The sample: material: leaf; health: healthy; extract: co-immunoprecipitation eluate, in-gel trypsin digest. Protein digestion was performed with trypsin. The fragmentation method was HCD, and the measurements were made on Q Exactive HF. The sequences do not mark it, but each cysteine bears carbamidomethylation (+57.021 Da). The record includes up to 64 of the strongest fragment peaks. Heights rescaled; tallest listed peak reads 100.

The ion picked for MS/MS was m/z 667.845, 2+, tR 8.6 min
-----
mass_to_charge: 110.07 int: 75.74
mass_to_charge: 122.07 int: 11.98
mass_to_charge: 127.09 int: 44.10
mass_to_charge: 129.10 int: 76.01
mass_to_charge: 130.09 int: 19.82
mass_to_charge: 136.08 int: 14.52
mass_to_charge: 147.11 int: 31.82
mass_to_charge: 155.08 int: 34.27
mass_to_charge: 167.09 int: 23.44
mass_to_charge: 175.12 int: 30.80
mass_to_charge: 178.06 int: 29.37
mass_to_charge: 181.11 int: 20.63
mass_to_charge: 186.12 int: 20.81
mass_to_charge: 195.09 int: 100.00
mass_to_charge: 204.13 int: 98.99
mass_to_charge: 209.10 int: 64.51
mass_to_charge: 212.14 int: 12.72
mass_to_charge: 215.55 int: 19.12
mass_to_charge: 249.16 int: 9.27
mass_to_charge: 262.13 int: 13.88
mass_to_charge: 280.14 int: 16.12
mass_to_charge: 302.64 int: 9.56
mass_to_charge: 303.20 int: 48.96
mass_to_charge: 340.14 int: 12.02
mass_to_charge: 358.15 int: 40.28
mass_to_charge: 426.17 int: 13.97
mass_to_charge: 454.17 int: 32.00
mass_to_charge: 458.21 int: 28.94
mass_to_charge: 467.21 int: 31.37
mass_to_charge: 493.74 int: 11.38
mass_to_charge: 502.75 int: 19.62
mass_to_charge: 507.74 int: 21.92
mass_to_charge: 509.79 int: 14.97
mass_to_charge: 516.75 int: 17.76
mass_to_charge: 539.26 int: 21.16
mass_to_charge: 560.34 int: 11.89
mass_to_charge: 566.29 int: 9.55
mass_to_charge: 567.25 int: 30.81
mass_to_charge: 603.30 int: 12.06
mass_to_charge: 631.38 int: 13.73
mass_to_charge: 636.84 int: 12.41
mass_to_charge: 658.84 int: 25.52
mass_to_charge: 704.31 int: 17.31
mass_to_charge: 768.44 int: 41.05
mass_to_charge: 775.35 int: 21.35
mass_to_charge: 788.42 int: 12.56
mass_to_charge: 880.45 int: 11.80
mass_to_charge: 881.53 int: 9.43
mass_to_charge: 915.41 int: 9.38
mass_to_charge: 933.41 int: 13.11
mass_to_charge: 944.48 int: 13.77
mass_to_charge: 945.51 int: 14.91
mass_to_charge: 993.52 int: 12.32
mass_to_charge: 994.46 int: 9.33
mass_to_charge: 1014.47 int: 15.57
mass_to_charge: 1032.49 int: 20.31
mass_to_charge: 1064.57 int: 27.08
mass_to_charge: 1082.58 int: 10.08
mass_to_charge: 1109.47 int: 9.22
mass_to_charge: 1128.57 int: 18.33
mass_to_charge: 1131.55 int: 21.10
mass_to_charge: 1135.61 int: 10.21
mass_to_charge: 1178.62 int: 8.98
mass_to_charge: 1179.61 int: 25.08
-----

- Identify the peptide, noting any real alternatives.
  SGGDHIHAGTVVGK
Assignment confidence: 0.99
Not ruled out: -

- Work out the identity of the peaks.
  Imm-H at 110.07 | y1-H2O at 129.10 | y1-NH3 at 130.09 | y1 at 147.11 | HA-CO internal at 181.11 | y2-H2O at 186.12 | y2 at 204.13 | HA internal at 209.10 | y3 at 303.20 | a5 at 426.17 | b5 at 454.17 | b10-H2O^2 at 458.21 | b10^2 at 467.21 | b11-H2O^2 at 507.74 | y10^2 at 509.79 | b11^2 at 516.75 | a6 at 539.26 | y6 at 560.34 | b12^2 at 566.29 | b6 at 567.25 | y7 at 631.38 | p-H2O^2 at 658.84 | b7 at 704.31 | y8 at 768.44 | b8 at 775.35 | y9 at 881.53 | b10-H2O at 915.41 | b10 at 933.41 | b11-H2O at 1014.47 | b11 at 1032.49 | b12 at 1131.55

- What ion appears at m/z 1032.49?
  The ion b11 gives the peak at m/z 1032.49; it corresponds to the first 11 residues (SGGDHIHAGTV), charge 1+.

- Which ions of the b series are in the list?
  b5, b6, b7, b8, b10, b11 and b12.

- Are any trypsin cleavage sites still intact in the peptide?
  No missed cleavages.

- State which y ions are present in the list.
  y1, y2, y3, y6, y7, y8, y9 and y10.